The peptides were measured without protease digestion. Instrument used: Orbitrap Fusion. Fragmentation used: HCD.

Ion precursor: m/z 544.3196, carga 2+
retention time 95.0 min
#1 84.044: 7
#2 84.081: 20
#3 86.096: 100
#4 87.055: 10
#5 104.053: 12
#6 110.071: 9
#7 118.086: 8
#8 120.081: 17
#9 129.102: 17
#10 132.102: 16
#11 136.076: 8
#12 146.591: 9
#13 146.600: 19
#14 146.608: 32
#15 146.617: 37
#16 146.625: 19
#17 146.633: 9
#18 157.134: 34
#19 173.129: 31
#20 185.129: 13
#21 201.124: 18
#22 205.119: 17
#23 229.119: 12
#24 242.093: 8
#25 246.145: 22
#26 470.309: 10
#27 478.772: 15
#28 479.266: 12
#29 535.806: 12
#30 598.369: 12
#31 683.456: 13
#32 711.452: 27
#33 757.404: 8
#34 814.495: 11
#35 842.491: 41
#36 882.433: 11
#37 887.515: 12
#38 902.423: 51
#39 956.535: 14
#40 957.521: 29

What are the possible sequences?
  SLLRQLMNL (very high)

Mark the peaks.
immonium L/I 86.096; b7 842.491; a2 173.129; b6 711.452; y2 246.145; b2 201.124; y1 132.102; b8++ 478.772; b8 956.535; a6 683.456; b5 598.369; y2-NH3 229.119; y7 887.515; immonium M 104.053; precursor-NH3++ 535.806; a7 814.495; b4 470.309; immonium N 87.055; y6-NH3 757.404; immonium Q-NH3 84.044

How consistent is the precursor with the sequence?
The theoretical value, m/z 544.3183, yields a relative error of +2.5 ppm.

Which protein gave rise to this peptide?
Protein PAT1 homolog 1 (PATL1, Q86TB9), residues 654 to 662.